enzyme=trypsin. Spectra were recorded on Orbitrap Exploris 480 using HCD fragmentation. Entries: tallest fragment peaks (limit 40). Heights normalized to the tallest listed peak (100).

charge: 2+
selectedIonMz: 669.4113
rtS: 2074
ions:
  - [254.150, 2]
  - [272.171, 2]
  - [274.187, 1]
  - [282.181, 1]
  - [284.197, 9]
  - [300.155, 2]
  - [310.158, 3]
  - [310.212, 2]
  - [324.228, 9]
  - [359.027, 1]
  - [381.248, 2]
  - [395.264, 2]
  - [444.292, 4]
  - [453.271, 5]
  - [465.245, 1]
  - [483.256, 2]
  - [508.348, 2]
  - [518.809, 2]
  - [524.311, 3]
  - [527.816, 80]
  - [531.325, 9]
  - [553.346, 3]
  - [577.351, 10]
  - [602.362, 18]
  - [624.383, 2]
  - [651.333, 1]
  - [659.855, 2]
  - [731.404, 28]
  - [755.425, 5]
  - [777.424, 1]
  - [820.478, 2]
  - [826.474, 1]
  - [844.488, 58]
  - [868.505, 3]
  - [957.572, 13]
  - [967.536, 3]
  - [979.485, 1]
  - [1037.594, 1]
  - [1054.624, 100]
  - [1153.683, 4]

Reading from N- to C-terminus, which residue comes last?
R, arginine.

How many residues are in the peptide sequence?
Its length is 13 residues.

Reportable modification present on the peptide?
No, none to report.

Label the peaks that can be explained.
y2 = 274.187 | y4 = 444.292 | y5 = 531.325 | y6 = 602.362 | y7 = 731.404 | y8 = 844.488 | y9 = 957.572 | y10 = 1054.624 | y10^2 = 527.816 | y11 = 1153.683 | y11^2 = 577.351 | b3 = 284.197 | b4 = 381.248 | y8-H2O = 826.474 | y10-NH3 = 1037.594 | y10-H2O^2 = 518.809 | internal VPI = 310.212 | internal PIL = 324.228 | internal PILE = 453.271 | internal PILEA = 524.311

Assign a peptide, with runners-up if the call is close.
- LAVPILEASGLVR | 0.99

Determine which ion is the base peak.
Identity of m/z 1054.624: y10 - the last 10 residues (PILEASGLVR), charge 1+.

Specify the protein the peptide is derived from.
diguanylate cyclase (HNV28_36875, A0A7Y4IR32), residues 315 to 327 (not unique: other genes encoding it, 1).

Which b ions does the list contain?
b3 and b4.

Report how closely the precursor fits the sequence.
Theoretical m/z 669.4112; mass error +0.2 ppm.